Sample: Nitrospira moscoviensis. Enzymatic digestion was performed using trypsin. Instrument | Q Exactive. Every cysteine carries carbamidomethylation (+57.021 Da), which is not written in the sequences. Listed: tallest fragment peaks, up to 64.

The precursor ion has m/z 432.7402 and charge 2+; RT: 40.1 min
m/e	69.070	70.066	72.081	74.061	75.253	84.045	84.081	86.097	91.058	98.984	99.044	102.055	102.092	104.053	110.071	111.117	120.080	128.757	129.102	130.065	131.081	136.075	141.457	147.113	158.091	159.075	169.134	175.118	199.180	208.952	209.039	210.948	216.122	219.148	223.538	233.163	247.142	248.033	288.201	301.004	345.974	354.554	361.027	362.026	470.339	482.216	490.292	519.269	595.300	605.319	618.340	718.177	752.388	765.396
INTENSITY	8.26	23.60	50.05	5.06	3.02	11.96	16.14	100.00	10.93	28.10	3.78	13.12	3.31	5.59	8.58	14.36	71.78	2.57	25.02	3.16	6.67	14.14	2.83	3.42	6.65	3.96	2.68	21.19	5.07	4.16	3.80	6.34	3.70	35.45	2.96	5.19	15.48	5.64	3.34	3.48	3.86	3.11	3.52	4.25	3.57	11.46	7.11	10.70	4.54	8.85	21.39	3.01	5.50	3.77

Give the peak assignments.
immonium V 72.081
immonium M 104.053
immonium F 120.080
y1-NH3 158.091
y1 175.118
a2 219.148
b2 247.142
y4 519.269
y5 618.340
y6 765.396

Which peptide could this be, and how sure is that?
VFVVNMR, high, 95%

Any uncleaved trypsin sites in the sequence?
No missed cleavages.

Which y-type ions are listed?
y1, y4, y5 and y6.

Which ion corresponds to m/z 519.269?
m/z 519.269 is y4: the last 4 residues (VNMR), charge 1+.